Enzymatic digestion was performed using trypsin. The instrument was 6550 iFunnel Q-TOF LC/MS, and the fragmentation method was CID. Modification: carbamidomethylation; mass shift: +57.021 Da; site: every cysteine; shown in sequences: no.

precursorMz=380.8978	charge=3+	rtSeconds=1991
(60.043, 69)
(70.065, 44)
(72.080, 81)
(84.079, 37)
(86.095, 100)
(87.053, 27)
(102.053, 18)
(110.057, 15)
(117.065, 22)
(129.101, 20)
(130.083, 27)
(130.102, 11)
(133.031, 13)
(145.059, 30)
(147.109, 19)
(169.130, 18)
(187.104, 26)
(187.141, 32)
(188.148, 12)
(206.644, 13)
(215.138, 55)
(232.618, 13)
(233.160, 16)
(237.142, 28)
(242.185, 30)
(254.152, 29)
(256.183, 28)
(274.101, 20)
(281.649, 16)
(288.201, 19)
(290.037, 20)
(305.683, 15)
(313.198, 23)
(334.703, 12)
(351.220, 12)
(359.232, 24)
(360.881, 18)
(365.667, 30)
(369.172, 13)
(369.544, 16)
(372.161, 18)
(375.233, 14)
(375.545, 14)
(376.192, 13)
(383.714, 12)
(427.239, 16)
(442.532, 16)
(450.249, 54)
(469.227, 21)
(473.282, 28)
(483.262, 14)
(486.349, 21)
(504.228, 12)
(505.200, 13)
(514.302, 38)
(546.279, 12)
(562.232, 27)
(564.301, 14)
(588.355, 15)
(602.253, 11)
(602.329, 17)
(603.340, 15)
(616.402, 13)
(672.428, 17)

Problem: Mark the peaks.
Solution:
288.201	y2
473.282	y4
237.142	y4²⁺
602.329	y5
450.249	y8²⁺
514.302	y9²⁺
242.185	b2
334.703	b6²⁺
427.239	b8²⁺
70.065	immonium P
72.080	immonium V
84.079	immonium K-NH3
86.095	immonium L/I
87.053	immonium N

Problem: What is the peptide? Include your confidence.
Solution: LKTPVENALR [probable]